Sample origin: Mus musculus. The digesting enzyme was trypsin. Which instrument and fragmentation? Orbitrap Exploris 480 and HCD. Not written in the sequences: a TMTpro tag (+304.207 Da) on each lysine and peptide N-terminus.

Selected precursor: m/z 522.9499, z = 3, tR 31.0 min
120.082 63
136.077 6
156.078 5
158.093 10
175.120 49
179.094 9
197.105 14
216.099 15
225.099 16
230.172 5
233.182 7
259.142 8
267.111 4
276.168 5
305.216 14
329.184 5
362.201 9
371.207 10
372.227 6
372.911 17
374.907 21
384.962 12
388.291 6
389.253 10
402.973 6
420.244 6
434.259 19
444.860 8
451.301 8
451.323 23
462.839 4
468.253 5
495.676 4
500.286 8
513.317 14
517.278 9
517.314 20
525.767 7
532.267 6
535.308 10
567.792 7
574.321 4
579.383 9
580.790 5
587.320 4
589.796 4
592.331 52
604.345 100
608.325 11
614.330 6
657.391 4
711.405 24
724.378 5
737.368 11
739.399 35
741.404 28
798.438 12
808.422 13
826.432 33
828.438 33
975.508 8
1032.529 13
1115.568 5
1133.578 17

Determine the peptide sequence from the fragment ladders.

The precursor at m/z 522.9499, charge 3+, has a neutral mass of 1565.828 Da.

y fragments, read from the C-terminus, starting with one water and one proton (19.018):
y1 175.120: +156.102 = R
y2 276.168: +101.048 = T
y3 389.253: +113.085 = L/I
y4 517.314: +128.061 = Q
y5 604.345: +87.031 = S
y6 741.404: +137.059 = H
y7 828.438: +87.034 = S
y8 975.508: +147.070 = F
y9 1032.529: +57.021 = G
y10 1133.578: +101.049 = T
Remaining mass between the last y ion and MH+: 433.26 = E with the terminal +304.21

Series: b; read from: N-terminus; start: a proton (1.007):
b1 434.259: +433.252 = E with the terminal +304.21
b2 535.308: +101.049 = T
b3 592.331: +57.023 = G
b4 739.399: +147.068 = F
b5 826.432: +87.033 = S

ETGFSHSQITR matches; calculated mass 1565.812 Da. These steps cannot tell L from I.

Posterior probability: 99%
What each peak is: 175.120 is y1+, 276.168 is y2+, 389.253 is y3+, 517.314 is y4+, 604.345 is y5+, 741.404 is y6+, 371.207 is y6++, 828.438 is y7+, 975.508 is y8+, 1032.529 is y9+, 1133.578 is y10+, 434.259 is b1+, 535.308 is b2+, 592.331 is b3+, 739.399 is b4+, 826.432 is b5+, 525.767 is b7++, 589.796 is b8++, 158.093 is y1-NH3+, 259.142 is y2-NH3+, 372.227 is y3-NH3+, 500.286 is y4-NH3+, 587.320 is y5-NH3+, 724.378 is y6-NH3+, 362.201 is y6-H2O++, 1115.568 is y10-H2O+, 574.321 is b3-H2O+, 808.422 is b5-H2O+, 580.790 is b8-H2O++, 711.405 is a4+, 798.438 is a5+, 517.278 is p-NH3+++, 197.105 is int. SH-CO, 216.099 is int. SQ, 225.099 is int. SH, 329.184 is int. SQI, 120.082 is imm F, 305.216 is intact tag